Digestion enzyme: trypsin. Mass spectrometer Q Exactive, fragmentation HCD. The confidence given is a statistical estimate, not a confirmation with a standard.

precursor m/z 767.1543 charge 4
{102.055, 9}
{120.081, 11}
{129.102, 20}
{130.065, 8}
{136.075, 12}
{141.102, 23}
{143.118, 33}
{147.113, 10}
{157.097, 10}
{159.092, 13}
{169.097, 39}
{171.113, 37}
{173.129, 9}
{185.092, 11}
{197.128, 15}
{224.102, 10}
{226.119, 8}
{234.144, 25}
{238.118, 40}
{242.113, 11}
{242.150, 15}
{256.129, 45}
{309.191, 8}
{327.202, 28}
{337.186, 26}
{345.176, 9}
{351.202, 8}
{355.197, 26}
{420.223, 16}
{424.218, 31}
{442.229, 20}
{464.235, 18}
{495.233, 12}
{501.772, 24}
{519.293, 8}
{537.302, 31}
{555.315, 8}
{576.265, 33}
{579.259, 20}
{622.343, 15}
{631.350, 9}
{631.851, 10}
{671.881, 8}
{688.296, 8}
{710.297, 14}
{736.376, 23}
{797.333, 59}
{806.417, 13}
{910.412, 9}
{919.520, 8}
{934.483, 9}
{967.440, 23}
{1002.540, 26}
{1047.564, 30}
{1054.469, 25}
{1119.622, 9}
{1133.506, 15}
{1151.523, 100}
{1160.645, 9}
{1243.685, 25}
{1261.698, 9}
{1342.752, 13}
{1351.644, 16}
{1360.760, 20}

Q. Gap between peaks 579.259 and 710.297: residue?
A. The observed gap, 131.038, agrees with the residue mass of methionine (M), 131.040.

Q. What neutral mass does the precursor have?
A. 3064.588 Da, obtained as 4 × (m/z − 1.00728).

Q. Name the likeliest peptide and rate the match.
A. GLAPPHYPTLLTVPASVSLPSGISMDTESK - 99%

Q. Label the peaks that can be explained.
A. 102.055 (immonium E); 129.102 (y(1)-H2O); 136.075 (immonium Y); 141.102 (internal AP-CO); 143.118 (a(2)); 147.113 (y(1)); 157.097 (internal PS-CO); 169.097 (internal AP); 171.113 (b(2)); 185.092 (internal PS); 197.128 (internal VP); 224.102 (internal PSG-H2O); 234.144 (y(2)); 238.118 (internal PAS-H2O); 242.113 (internal PSG); 242.150 (b(3)); 256.129 (internal PAS); 345.176 (y(3)-H2O); 355.197 (internal VPAS); 442.229 (internal PASVS); 464.235 (y(4)); 495.233 (internal PPHY); 555.315 (internal PASVSL); 576.265 (y(11)(2+)); 579.259 (y(5)); 622.343 (b(12)-H2O(2+)); 631.350 (b(12)(2+)); 631.851 (b(12)(2+) 13C); 671.881 (b(13)-H2O(2+)); 710.297 (y(6)); 736.376 (b(7)); 797.333 (y(7)); 910.412 (y(8)); 934.483 (b(9)); 967.440 (y(9)); 1047.564 (b(10)); 1054.469 (y(10)); 1133.506 (y(11)-H2O); 1151.523 (y(11)); 1160.645 (b(11)); 1243.685 (b(12)-H2O); 1261.698 (b(12)); 1342.752 (b(13)-H2O); 1351.644 (y(13)); 1360.760 (b(13))